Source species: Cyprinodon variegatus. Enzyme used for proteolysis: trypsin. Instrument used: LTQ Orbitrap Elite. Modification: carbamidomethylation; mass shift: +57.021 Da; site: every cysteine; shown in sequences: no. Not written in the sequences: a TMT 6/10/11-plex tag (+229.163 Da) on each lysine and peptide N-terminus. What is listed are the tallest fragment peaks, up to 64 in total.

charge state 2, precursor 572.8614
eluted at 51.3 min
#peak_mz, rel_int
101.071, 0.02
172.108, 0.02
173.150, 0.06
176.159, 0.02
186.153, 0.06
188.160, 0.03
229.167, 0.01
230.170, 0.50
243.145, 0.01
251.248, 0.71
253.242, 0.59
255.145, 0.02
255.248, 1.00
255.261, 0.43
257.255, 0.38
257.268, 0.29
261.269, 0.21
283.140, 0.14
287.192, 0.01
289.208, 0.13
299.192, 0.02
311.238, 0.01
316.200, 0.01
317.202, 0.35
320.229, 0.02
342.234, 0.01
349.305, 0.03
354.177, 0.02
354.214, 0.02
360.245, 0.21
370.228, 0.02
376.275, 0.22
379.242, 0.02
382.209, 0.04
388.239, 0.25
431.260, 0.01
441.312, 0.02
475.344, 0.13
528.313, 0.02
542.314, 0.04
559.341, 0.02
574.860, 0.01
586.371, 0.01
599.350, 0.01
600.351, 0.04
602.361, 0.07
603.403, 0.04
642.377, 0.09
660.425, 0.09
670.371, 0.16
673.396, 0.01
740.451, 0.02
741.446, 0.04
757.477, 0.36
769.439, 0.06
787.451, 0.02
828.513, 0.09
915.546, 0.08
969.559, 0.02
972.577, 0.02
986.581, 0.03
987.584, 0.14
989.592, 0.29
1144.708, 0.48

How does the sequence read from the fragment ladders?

Precursor m/z 572.8614 at 2+ works out to 1143.708 Da neutral mass.

Stepping through the y ions from the C-terminus, beginning from water plus a proton (19.018):
y1 376.275: +357.257 = K(+229.16)
y2 475.344: +99.069 = V
y3 603.403: +128.059 = Q
y4 660.425: +57.022 = G
y5 757.477: +97.052 = P
y6 828.513: +71.036 = A
The last y ion falls 316.20 short of MH+, which corresponds to S with the terminal +229.16

b series | from N-terminus | start H+ (1.007):
b1 317.202: +316.195 = S with the terminal +229.16
b2 388.239: +71.037 = A
b4 542.314: +154.075 = a gap that may be G + P (this step gives no order)
b5 670.371: +128.057 = Q
b6 769.439: +99.068 = V
The whole peptide (MH+ - H2O) lies 357.27 above the last b ion, matching K(+229.16)

Sequence matched: SAPGQVK (theoretical mass 1143.702 Da).

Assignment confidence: 99%
Marked peaks: y1 = 376.275, y2 = 475.344, y3 = 603.403, y4 = 660.425, y5 = 757.477, y5++ = 379.242, y6 = 828.513, b1 = 317.202, b2 = 388.239, b4 = 542.314, b5 = 670.371, b6 = 769.439, y3-NH3 = 586.371, y5-NH3 = 740.451, b2-H2O = 370.228, a1 = 289.208, a2 = 360.245, a5 = 642.377, a6 = 741.446, p = 1144.708, int. PGQ = 283.140, int. APGQ = 354.177, int. PGQV = 382.209, imm Q = 101.071, whole tag = 230.170